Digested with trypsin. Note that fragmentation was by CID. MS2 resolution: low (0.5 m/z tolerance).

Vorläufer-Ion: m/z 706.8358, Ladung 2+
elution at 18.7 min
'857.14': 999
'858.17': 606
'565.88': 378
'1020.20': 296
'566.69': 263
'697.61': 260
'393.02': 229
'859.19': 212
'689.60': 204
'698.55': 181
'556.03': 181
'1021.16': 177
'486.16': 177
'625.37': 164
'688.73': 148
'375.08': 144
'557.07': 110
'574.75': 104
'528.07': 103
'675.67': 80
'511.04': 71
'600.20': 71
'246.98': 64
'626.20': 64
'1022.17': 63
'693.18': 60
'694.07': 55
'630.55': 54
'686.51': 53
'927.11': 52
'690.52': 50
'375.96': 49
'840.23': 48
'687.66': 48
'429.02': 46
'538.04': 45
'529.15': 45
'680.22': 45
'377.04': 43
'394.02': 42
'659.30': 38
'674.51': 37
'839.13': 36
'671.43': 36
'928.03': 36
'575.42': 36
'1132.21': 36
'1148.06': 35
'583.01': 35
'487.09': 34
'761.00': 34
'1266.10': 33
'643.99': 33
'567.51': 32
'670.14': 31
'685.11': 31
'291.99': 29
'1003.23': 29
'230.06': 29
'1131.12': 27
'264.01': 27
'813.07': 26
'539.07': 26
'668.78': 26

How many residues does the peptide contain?
Length: 11 residues.

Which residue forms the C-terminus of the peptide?
K, that is, lysine.

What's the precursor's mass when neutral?
From (m/z − 1.00728) × 2 we get 1411.657 Da.

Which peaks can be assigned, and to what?
486.16	y(4)
600.20	y(5) +N
857.14	y(7) +PC(cam)
429.02	y(7)²⁺
1020.20	y(8) +Y
574.75	y(9)²⁺ +Q
625.37	y(10)²⁺ +T
393.02	b(3) +YTQ
556.03	b(4) +Y
813.07	b(6) +PC(cam)
927.11	b(7) +N
840.23	y(7)-NH3
1003.23	y(8)-NH3
246.98	b(2)-H2O
375.08	b(3)-H2O
538.04	b(4)-H2O
528.07	a(4)
697.61	precursor-H2O²⁺
394.02	b(3)+i
487.09	y(4)+i
858.17	y(7)+i
928.03	b(7)+i
1021.16	y(8)+i

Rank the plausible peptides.
YTQYPC(cam)NPNKK (firm)

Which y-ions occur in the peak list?
y4, y5, y7, y8, y9 and y10.

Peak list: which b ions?
b3, b4, b6 and b7.

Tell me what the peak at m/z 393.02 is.
The peak at m/z 393.02 is b(3): the first 3 residues (YTQ), charge 1+.